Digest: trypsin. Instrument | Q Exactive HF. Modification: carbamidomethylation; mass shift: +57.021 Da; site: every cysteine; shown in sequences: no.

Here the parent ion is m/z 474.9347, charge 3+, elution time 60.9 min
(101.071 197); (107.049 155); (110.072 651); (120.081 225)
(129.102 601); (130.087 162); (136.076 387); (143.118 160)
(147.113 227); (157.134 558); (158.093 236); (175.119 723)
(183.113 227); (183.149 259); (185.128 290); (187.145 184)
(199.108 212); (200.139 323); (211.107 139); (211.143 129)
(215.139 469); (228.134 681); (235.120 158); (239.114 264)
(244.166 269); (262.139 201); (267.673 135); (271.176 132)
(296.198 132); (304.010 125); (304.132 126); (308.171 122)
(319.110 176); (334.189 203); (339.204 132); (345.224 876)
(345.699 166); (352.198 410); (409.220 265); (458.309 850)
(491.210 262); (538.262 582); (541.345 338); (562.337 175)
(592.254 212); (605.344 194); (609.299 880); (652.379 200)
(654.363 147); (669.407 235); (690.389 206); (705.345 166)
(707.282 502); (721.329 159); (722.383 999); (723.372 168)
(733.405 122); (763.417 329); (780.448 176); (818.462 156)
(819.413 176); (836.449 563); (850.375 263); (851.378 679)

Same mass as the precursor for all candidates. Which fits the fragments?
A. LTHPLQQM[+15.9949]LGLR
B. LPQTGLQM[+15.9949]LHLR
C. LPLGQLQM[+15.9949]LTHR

Pick A, LTHPLQQM[+15.9949]LGLR.

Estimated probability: 99%
Explained peaks:
- y3, 345.224
- y4, 458.309
- y1, 175.119
- Imm-H, 110.072
- b2, 215.139
- b3, 352.198
- y5-CH4SO, 541.345
- y1-NH3, 158.093
- y6-CH4SO, 669.407
- b6, 690.389
- b3-H2O, 334.189
- Imm-Q, 101.071
- y5, 605.344
- a2, 187.145
- b5, 562.337
- b6^2, 345.699
- y2-NH3, 271.176
- int. PLQ, 339.204
- y6, 733.405